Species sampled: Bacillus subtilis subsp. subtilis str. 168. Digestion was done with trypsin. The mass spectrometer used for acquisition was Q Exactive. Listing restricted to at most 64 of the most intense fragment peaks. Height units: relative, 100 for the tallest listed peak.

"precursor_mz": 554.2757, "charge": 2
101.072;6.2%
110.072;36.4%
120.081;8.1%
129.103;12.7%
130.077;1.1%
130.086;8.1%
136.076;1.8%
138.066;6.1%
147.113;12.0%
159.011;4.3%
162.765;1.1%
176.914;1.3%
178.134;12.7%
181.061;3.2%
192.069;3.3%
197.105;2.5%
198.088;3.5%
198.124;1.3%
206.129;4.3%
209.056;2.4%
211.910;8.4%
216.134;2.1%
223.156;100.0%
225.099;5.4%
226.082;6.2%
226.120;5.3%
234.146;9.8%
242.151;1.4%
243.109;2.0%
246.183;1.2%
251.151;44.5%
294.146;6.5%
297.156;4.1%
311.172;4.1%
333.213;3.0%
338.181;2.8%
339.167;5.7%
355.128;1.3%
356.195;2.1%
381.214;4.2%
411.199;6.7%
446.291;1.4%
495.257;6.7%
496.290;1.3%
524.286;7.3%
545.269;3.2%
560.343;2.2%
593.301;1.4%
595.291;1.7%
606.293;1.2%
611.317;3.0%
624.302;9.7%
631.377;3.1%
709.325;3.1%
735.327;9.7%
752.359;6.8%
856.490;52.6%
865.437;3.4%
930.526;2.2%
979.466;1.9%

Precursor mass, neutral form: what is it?
M = (m/z − 1.00728) × 2 = 1106.537 Da.

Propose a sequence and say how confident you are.
  QNLQENFSK, secure, 99%

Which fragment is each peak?
101.072 a1 | 120.081 Imm-F | 129.103 y1-H2O | 130.086 y1-NH3 | 147.113 y1 | 216.134 y2-H2O | 225.099 b2-H2O | 226.082 b2-NH3 | 234.146 y2 | 243.109 b2 | 338.181 b3-H2O | 339.167 b3-NH3 | 356.195 b3 | 381.214 y3 | 495.257 y4 | 545.269 p-H2O(2+) | 595.291 b5-H2O | 606.293 y5-H2O | 624.302 y5 | 709.325 b6-H2O | 735.327 y6-NH3 | 752.359 y6 | 865.437 y7

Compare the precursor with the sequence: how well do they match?
The mass error is +1.1 ppm, as the calculated m/z is 554.2751.

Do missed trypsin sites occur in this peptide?
There are none.